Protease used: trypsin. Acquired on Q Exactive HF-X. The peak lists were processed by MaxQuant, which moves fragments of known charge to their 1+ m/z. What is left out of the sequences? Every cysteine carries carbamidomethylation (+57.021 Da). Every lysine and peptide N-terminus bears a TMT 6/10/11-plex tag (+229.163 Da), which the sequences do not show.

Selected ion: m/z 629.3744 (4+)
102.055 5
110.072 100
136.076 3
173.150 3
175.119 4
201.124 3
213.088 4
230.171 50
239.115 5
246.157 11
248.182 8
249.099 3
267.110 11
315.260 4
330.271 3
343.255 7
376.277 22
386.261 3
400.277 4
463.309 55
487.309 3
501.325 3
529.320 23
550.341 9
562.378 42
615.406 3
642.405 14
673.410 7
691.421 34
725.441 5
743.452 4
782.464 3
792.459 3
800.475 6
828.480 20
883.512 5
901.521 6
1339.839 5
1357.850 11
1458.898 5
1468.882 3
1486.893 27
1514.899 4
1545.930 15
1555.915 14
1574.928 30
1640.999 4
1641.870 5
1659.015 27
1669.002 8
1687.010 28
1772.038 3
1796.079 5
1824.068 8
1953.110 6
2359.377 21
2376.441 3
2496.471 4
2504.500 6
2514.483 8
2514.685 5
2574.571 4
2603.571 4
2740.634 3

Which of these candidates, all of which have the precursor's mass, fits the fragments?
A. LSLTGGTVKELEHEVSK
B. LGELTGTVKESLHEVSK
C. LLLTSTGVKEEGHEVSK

Choice B, LGELTGTVKESLHEVSK. Tally of matched b and y ions: 9 for A, 19 for B and 10 for C.

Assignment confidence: 99%
Fragment matches: {"110.072": "immonium H", "463.309": "y2+", "230.171": "intact tag", "562.378": "y3+", "691.421": "y4+", "1687.010": "b12+", "1486.893": "b10+", "1659.015": "a12+", "529.320": "b3+", "376.277": "y1+", "828.480": "y5+", "642.405": "b4+", "1555.915": "b11-H2O+", "1357.850": "b9+", "267.110": "int HE", "1824.068": "b13+", "1669.002": "b12-H2O+", "2514.483": "parent+", "343.255": "b1+", "673.410": "y4-H2O+", "800.475": "b6+", "1953.110": "b14+", "901.521": "b7+", "725.441": "b5-H2O+", "883.512": "b7-H2O+", "239.115": "int HE-CO", "1339.839": "b9-H2O+", "1458.898": "a10+", "102.055": "immonium E", "1796.079": "a13+", "315.260": "a1+", "743.452": "b5+", "400.277": "b2+", "1514.899": "y9+", "201.124": "int TV", "501.325": "a3+", "487.309": "int KE", "1772.038": "y12+", "249.099": "int HE-H2O", "782.464": "b6-H2O+", "1468.882": "b10-H2O+", "615.406": "int GTVK"}